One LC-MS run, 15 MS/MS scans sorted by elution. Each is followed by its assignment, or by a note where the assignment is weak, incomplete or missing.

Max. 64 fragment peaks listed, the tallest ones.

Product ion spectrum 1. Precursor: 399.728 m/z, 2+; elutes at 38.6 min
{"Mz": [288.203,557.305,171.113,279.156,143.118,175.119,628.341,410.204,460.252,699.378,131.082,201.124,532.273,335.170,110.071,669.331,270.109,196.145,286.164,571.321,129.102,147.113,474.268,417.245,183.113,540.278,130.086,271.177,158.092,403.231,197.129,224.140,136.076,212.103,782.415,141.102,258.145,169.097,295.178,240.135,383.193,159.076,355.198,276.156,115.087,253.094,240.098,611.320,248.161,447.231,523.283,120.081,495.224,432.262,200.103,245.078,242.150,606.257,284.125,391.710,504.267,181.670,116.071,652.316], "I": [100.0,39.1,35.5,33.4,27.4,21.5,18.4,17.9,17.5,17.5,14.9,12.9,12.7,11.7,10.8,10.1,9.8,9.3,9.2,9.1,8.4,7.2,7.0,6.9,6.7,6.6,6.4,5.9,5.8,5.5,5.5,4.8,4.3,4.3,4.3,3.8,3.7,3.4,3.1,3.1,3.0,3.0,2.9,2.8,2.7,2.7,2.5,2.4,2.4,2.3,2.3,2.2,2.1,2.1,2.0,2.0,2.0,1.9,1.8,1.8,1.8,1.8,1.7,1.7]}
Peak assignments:
mz,ion
175.119,y1 +R
288.203,y2 +L
403.231,y3 +D
460.252,y4 +G
557.305,y5 +P
279.156,y5++
628.341,y6 +A
699.378,y7 +A
171.113,b2 +VA
242.150,b3 +A
158.092,y1-NH3
271.177,y2-NH3
540.278,y5-NH3
611.320,y6-NH3
224.140,b3-H2O
143.118,a2
141.102,AP-CO internal
169.097,AP internal
240.135,AAP internal
270.109,PGD internal
383.193,PGDL internal
Ranking: {"VAAPGDLR": "99%"}
Mods: none
Likely interfering peptide: SAQELHDELR/3 at m/z 399.87, with b2 159.076, y3 417.245, y4 532.273, y5 669.331, y6 782.415

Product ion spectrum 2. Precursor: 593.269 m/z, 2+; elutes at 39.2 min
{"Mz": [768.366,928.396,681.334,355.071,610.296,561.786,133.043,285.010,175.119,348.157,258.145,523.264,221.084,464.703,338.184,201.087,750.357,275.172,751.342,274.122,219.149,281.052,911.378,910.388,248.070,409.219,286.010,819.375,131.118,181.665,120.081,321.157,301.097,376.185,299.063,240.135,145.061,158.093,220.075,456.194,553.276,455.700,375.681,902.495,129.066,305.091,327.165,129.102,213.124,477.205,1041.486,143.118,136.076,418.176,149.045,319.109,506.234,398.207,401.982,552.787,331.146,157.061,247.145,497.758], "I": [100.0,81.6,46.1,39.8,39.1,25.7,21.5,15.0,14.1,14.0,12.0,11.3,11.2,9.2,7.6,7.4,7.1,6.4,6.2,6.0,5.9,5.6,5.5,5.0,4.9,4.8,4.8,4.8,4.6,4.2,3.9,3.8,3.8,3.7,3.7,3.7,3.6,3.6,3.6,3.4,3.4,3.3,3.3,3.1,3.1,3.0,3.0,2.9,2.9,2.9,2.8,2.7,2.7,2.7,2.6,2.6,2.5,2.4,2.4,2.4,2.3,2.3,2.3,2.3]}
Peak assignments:
mz,ion
175.119,y1 +R
338.184,y2 +Y
409.219,y3 +A
523.264,y4 +N
610.296,y5 +S
681.334,y6 +A
768.366,y7 +S
928.396,y8 +C(cam)
464.703,y8++
1041.486,y9 +L
145.061,b2 +SG
258.145,b3 +L
418.176,b4 +C(cam)
158.093,y1-NH3
321.157,y2-NH3
506.234,y4-NH3
750.357,y7-H2O
751.342,y7-NH3
375.681,y7-H2O++
910.388,y8-H2O
911.378,y8-NH3
455.700,y8-H2O++
240.135,b3-H2O
220.075,C(cam)S-CO internal
248.070,C(cam)S internal
274.122,LC(cam) internal
301.097,C(cam)SA-H2O internal
319.109,C(cam)SA internal
331.146,GLC(cam) internal
133.043,imm(C(cam))
136.076,imm(Y)
Ranking: {"SGLC(cam)SASNAYR": "99%"}
Mods: carbamidomethylation on C4

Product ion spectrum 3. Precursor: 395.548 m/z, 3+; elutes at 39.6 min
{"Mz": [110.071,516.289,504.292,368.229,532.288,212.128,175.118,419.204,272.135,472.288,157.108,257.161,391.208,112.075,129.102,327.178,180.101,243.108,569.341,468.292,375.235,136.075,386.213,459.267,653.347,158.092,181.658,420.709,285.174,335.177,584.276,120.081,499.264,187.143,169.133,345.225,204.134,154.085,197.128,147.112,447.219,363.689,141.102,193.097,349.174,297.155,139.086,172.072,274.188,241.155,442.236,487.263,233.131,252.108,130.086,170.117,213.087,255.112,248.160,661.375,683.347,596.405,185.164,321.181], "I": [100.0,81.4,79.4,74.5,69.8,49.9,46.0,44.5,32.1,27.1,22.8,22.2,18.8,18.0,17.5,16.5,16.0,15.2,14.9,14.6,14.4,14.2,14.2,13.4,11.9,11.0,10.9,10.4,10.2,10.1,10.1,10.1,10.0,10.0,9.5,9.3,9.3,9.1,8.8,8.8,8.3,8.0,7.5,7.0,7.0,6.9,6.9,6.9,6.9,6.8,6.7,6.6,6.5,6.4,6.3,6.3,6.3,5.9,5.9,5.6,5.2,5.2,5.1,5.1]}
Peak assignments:
mz,ion
175.118,y1 +R
274.188,y2 +V
345.225,y3 +A
459.267,y4 +N
516.289,y5 +G
653.347,y6 +H
327.178,y6++
272.135,b2 +RD
419.204,b3 +F
532.288,b4 +L
335.177,b5++ +H
363.689,b6++ +G
420.709,b7++ +N
157.108,y1-H2O
158.092,y1-NH3
257.161,y2-NH3
442.236,y4-NH3
499.264,y5-NH3
255.112,b2-NH3
447.219,b8-H2O++
391.208,a3
504.292,a4
172.072,GN internal
243.108,GNA internal
110.071,imm(H)
120.081,imm(F)
Ranking: {"RDFLHGNAVR": "99%"}
Mods: none

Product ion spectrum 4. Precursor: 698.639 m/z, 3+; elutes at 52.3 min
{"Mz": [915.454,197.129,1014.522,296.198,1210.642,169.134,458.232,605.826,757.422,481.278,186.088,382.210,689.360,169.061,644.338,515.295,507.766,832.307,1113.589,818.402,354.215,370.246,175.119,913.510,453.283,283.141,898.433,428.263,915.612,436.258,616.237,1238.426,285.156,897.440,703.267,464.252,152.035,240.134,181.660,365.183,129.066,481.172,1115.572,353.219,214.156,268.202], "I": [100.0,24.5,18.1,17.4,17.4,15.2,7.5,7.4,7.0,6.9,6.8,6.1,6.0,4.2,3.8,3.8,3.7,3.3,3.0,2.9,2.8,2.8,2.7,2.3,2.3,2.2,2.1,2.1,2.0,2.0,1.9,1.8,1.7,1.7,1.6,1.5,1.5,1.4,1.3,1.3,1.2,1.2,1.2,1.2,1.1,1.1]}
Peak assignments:
mz,ion
175.119,y1 +R
428.263,y4 +GPV
515.295,y5 +S
644.338,y6 +E
757.422,y7 +L
913.510,y9 +GV
1115.572,y11 +SD
616.237,b6
703.267,b7 +S
832.307,b8 +E
1238.426,b12
354.215,y3-NH3
481.172,b9-H2O++
Ranking: {"RGGDDDSEM(ox)SDGVLESGPVR": "90%"}
Mods: oxidation on M9
Likely interfering peptide: GQPVVPEGSAGIER/2 at m/z 698.37, with b2 186.088, b3 283.141, b4 382.210, b5 481.278, y7 689.360, y8 818.402, y9 915.454, y10 1014.522, y11 1113.589, y12 1210.642

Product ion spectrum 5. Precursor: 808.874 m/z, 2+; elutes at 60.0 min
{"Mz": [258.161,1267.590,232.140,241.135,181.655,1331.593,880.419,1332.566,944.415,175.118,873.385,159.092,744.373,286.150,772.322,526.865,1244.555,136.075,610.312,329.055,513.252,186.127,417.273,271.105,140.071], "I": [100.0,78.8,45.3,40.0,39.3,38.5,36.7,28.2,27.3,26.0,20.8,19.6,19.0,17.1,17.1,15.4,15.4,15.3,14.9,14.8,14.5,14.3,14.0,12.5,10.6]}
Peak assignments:
mz,ion
175.118,y1 +R
772.322,y6
873.385,y7 +T
944.415,y8 +A
1244.555,y12
1331.593,y13 +S
286.150,b2 +WV
744.373,b8
880.419,y8-CH4SO
1267.590,y13-CH4SO
258.161,a2
136.075,imm(Y)
159.092,imm(W)
Ranking: {"WVSGGSVATYSEAM(ox)R": "90%"}
Mods: oxidation on M14

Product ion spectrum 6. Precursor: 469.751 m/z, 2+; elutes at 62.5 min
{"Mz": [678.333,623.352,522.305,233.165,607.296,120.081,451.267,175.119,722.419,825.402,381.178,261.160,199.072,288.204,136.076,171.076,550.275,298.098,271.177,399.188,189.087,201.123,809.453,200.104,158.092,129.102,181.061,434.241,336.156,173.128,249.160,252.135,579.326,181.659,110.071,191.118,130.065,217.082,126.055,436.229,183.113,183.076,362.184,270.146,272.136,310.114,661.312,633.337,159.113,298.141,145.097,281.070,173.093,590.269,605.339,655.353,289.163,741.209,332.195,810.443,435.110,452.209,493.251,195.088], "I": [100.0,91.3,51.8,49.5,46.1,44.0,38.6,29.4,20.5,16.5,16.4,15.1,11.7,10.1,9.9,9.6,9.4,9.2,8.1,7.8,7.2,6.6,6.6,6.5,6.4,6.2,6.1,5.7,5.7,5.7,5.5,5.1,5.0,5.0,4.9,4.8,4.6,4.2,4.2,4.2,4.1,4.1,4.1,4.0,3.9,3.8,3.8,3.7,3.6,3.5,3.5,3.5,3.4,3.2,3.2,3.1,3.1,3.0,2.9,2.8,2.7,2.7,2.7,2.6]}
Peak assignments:
mz,ion
175.119,y1 +R
288.204,y2 +L
451.267,y3 +Y
522.305,y4 +A
623.352,y5 +T
722.419,y6 +V
809.453,y7 +S
217.082,b2 +ES
158.092,y1-NH3
271.177,y2-NH3
434.241,y3-NH3
605.339,y5-H2O
199.072,b2-H2O
298.141,b3-H2O
399.188,b4-H2O
189.087,a2
145.097,TA-CO internal
173.093,TA internal
173.128,VT-CO internal
183.113,VT-H2O internal
201.123,VT internal
336.156,TAY internal
136.076,imm(Y)
Ranking: {"ESVTAYLR": "99%"}
Mods: none
Likely interfering peptide: LFAGGGFGGR/2 at m/z 469.75, with b2 261.160, y3 289.163, b3 332.195, y4 436.229, y5 493.251, y6 550.275, y7 607.296, y8 678.333, y9 825.402

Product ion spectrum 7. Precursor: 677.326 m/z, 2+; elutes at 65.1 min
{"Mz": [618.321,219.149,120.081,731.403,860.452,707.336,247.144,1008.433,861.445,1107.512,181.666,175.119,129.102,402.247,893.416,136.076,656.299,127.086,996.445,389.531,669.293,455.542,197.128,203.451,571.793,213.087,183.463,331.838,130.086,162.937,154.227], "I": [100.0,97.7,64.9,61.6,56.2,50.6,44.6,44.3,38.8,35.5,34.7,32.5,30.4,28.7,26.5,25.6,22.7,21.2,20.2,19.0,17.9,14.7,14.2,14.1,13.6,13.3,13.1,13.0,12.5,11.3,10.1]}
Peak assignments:
mz,ion
707.336,y7
893.416,y8 +W
1008.433,y9 +D
1107.512,y10 +V
247.144,b2 +VF
129.102,y1-H2O
130.086,y1-NH3
219.149,a2
120.081,imm(F)
Ranking: {"VFVDWSQNSGSK": "90%"}
Mods: none

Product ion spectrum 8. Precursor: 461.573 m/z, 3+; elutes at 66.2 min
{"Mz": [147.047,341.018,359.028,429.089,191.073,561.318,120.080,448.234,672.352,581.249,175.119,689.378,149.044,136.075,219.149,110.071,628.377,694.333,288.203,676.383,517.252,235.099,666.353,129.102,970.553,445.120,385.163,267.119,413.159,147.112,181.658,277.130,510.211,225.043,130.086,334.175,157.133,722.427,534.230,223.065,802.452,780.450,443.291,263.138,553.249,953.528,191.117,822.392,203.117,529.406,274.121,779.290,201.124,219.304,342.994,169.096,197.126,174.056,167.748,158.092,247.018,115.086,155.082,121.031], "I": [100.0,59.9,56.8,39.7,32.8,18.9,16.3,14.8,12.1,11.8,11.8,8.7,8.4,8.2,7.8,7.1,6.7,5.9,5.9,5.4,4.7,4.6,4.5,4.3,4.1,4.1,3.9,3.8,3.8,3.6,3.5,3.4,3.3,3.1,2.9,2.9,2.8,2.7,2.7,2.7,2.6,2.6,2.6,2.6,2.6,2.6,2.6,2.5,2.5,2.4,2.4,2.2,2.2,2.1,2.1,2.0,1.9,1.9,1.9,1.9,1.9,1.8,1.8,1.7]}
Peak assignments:
mz,ion
175.119,y1 +R
288.203,y2 +I
448.234,y3 +C(cam)
561.318,y4 +L
689.378,y5 +Q
802.452,y6 +I
970.553,y8 +PA
413.159,b4
510.211,b5 +P
581.249,b6 +A
694.333,b7 +I
822.392,b8 +Q
158.092,y1-NH3
672.352,y5-NH3
953.528,y8-NH3
517.252,b6-CH4SO
385.163,a4
110.071,imm(H)
Ranking: {"AGM(ox)HPAIQLC(cam)IR": "99%"}
Mods: oxidation on M3 and carbamidomethylation on C10

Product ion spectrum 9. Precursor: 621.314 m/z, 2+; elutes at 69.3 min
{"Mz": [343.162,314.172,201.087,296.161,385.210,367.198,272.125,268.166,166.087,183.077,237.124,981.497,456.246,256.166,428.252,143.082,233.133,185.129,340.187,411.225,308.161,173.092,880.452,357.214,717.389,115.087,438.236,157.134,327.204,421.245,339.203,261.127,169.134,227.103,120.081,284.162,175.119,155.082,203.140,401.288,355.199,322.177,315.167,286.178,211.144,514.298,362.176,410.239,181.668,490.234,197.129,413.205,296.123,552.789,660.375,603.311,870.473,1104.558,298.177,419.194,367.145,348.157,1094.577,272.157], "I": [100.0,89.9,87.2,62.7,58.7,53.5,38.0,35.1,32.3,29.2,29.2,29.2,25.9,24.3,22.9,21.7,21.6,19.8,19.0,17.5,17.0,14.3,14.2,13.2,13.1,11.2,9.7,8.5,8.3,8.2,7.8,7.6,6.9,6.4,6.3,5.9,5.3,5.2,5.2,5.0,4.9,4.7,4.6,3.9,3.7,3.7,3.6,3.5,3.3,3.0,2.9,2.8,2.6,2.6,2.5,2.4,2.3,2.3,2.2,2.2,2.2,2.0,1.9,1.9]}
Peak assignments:
mz,ion
175.119,y1 +R
401.288,y3 +LL
660.375,y6 +SGD
717.389,y7 +G
880.452,y8 +Y
981.497,y9 +T
1094.577,y10 +I
261.127,b2 +M(ox)I
362.176,b3 +T
322.177,y6-NH3++
197.129,b2-CH4SO
298.177,b3-CH4SO
233.133,a2
Ranking: {"M(ox)ITYGSGDLLR": "90%"}
Mods: oxidation on M1

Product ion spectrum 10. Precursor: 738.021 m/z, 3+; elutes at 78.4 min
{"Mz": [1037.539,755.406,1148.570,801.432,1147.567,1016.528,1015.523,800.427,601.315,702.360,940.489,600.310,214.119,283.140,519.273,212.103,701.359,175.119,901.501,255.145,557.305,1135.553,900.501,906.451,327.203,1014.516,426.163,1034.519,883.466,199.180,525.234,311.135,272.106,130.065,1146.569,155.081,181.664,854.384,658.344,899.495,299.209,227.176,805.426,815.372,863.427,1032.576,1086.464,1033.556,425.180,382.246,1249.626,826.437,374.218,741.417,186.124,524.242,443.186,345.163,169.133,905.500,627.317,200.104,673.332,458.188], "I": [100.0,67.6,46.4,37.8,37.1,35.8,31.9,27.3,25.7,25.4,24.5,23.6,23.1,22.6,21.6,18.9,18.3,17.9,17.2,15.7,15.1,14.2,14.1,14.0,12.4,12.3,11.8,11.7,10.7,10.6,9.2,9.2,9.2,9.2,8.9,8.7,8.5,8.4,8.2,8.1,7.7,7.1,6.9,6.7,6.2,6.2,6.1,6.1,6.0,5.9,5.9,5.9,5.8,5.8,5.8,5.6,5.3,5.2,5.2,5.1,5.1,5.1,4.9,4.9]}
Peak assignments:
mz,ion
175.119,y1 +R
557.305,y5
658.344,y6 +T
755.406,y7 +P
826.437,y8 +A
883.466,y9 +G
940.489,y10 +G
1037.539,y11 +P
519.273,y11++
200.104,b2 +QA
443.186,b4 +QD
815.372,b7 +VSW
311.135,b3-NH3
425.180,b4-H2O
426.163,b4-NH3
524.242,b5-H2O
525.234,b5-NH3
854.384,b8-H2O
1086.464,b10-H2O
212.103,PGG internal
283.140,APGG internal
Ranking: {"QAQDVSWGMTAPGGAPTPVADR": "99%"}
Mods: none

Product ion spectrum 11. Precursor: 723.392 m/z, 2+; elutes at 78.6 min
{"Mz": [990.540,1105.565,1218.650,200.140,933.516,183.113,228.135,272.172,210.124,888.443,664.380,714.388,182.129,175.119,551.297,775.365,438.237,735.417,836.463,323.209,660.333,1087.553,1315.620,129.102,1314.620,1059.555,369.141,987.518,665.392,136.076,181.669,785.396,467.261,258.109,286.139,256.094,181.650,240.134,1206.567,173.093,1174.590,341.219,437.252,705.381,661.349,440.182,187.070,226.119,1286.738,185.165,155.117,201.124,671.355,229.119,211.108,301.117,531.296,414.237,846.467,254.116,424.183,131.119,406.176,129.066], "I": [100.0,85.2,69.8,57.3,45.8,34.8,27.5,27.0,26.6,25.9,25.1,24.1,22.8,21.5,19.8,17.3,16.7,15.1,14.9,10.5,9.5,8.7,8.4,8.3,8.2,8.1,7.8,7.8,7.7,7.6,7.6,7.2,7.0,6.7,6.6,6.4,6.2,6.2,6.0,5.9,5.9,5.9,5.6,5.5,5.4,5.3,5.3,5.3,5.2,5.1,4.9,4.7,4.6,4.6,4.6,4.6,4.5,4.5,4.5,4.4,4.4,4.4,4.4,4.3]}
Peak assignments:
mz,ion
175.119,y1 +R
437.252,y3 +YV
551.297,y4 +N
664.380,y5 +L
735.417,y6 +A
836.463,y7 +T
933.516,y8 +P
467.261,y8++
990.540,y9 +G
1105.565,y10 +D
1218.650,y11 +I
228.135,b2 +QV
341.219,b3 +I
1087.553,y10-H2O
210.124,b2-H2O
211.108,b2-NH3
323.209,b3-H2O
438.237,b4-H2O
200.140,a2
714.388,p-H2O++
173.093,TA internal
201.124,ID-CO internal
229.119,ID internal
286.139,IDG internal
660.333,PTALNY internal
136.076,imm(Y)
Ranking: {"QVIDGPTALNYVR": "99%"}
Mods: none

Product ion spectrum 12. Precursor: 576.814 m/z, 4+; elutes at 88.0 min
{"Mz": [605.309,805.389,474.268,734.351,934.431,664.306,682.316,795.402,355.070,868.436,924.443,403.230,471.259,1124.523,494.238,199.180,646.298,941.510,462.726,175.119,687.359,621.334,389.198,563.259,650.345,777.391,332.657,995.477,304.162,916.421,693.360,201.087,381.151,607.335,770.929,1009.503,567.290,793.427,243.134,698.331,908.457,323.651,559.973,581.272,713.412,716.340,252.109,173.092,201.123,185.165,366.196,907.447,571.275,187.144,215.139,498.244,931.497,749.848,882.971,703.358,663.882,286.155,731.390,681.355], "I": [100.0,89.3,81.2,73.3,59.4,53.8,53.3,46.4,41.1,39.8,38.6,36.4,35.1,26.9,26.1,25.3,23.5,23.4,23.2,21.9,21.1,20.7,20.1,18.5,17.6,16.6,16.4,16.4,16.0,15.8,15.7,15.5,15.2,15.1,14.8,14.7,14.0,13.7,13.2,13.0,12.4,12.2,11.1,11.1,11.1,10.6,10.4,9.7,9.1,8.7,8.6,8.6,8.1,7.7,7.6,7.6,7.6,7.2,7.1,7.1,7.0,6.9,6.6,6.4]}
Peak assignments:
mz,ion
175.119,y1 +R
607.335,y12++
663.882,y13++ +I
713.412,y14++ +V
770.929,y15++ +D
559.973,y16+++ +H
882.971,y17++ +S
931.497,y18++ +P
621.334,y18+++
650.345,y19+++ +S
693.360,y20+++ +E
199.180,a2
Ranking: {"LIESPSHDVIAVLTRPDAASGR": "90%"}
Mods: none
Likely interfering peptide: HNELSTLEAEMAVER/3 at m/z 576.95, with b2 252.109, y2 304.162, b3 381.151, y3 403.230, y4 474.268, b4 494.238, b5 581.272, y5 605.309, b6 682.316, y6 734.351, b7 795.402, y7 805.389, b8 924.443, y8 934.431, b9 995.477, b10 1124.523

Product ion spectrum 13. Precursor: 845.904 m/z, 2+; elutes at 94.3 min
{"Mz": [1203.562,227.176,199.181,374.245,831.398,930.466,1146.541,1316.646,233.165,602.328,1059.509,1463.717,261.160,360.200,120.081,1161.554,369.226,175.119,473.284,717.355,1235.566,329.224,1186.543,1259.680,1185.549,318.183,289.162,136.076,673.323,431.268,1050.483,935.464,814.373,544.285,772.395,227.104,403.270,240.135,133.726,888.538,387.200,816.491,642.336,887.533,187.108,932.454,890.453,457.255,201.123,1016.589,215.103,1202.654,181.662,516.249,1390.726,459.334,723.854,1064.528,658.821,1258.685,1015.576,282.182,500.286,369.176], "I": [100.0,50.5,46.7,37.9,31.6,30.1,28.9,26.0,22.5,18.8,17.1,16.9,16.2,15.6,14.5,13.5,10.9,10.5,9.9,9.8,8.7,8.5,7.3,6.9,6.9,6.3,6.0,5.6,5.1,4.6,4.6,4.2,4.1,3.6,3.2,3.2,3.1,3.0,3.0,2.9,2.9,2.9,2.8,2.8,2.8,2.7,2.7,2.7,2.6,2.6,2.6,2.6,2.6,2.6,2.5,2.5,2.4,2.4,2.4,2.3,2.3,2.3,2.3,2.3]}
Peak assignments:
mz,ion
175.119,y1 +R
369.226,y3 +PP
642.336,y5 +SW
890.453,y7 +TF
1050.483,y8 +C(cam)
1235.566,y10 +GQ
215.103,b2 +DV
187.108,a2
120.081,imm(F)
Ranking: {"DVLQGQC(cam)TFSWPPR": "90%"}
Mods: carbamidomethylation on C7
Likely interfering peptide: IIFLGSEVNDEIANR/2 at m/z 845.44, with b2 227.176, y2 289.162, y3 360.200, b3 374.245, y4 473.284, y5 602.328, y6 717.355, y7 831.398, y8 930.466, y9 1059.509, y10 1146.541, y11 1203.562, y12 1316.646, y13 1463.717

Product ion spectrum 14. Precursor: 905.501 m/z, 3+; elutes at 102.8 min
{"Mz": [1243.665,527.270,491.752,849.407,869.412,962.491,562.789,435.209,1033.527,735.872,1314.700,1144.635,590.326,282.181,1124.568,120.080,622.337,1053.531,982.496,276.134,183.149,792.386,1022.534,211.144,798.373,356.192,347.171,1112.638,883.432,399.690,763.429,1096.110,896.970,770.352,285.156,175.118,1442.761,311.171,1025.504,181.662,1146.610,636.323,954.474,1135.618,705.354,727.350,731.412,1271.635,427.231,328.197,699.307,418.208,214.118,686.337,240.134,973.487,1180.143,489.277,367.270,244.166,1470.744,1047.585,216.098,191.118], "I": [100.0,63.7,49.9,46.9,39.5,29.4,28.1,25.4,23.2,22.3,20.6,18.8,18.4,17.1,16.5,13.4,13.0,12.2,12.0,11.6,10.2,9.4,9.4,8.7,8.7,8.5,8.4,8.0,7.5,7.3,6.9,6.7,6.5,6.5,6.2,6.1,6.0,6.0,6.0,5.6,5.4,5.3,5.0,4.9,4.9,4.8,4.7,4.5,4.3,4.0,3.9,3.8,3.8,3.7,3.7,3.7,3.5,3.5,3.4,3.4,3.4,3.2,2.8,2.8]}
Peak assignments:
mz,ion
1047.585,y20++
1096.110,y21++ +P
1144.635,y22++ +P
214.118,b3 +AAA
285.156,b4 +A
356.192,b5 +A
427.231,b6 +A
1112.638,y22-CH4SO++
328.197,a5
Ranking: {"AAAAAAPPPLDVM(ox)AALREPGIGVIAEVK": "60%", "other": "40%"}
Likely interfering peptide: VPGGSGGGSAAALAAFQAPLAIGSDTGGSIR/3 at m/z 905.14, with y1 175.118, b4 311.171, y5 489.277, y6 590.326, y7 705.354, y8 792.386, b11 798.373, y9 849.407, b12 869.412, y10 962.491, b13 982.496, y11 1033.527, b14 1053.531, b15 1124.568, y12 1146.610, y13 1243.665, b16 1271.635, y14 1314.700, y15 1442.761

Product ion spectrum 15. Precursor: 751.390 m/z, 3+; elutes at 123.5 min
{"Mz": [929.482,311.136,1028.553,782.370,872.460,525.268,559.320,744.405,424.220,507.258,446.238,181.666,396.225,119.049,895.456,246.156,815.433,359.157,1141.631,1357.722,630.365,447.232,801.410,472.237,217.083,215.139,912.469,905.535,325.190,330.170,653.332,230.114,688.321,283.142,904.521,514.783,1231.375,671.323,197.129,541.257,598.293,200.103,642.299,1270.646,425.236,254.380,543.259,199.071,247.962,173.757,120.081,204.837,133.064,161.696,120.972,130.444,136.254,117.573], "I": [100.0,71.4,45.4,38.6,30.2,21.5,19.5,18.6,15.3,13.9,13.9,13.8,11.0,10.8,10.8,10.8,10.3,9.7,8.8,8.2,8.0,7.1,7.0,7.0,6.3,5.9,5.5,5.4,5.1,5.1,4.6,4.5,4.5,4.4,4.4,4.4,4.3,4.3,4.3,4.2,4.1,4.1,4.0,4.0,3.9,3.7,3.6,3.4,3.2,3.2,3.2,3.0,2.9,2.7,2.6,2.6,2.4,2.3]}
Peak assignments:
mz,ion
246.156,y2 +AR
446.238,y4 +AE
559.320,y5 +L
630.365,y6 +A
744.405,y7 +N
815.433,y8 +A
872.460,y9 +G
929.482,y10 +G
1028.553,y11 +V
514.783,y11++
1141.631,y12 +I
1357.722,y14 +SE
311.136,b3 +(pyro)-QAQ
424.220,b4 +I
525.268,b5 +T
653.332,b6 +Q
782.370,b7 +E
895.456,b8 +I
912.469,y10-NH3
507.258,b5-H2O
283.142,a3
396.225,a4
197.129,IT-H2O internal
199.071,SE-H2O internal
200.103,AQ internal
215.139,IT internal
217.083,SE internal
230.114,TQ internal
359.157,TQE internal
Ranking: {"(pyro)-QAQITQEISEIVGGANALAEAR": "99%"}
Mods: cyclisation to pyroglutamate on the N-terminus

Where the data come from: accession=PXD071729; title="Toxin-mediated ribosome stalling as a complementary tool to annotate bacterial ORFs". The biological source of the sample is Mycobacterium tuberculosis H37Rv. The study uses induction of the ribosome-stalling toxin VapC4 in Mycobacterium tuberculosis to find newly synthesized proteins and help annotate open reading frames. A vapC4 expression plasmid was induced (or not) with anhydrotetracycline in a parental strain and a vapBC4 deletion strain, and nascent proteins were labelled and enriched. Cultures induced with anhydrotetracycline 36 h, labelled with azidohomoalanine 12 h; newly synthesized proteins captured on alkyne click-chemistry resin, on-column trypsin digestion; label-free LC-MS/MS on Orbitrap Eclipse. Digestion protease: trypsin. For these measurements the instrument was Orbitrap Eclipse.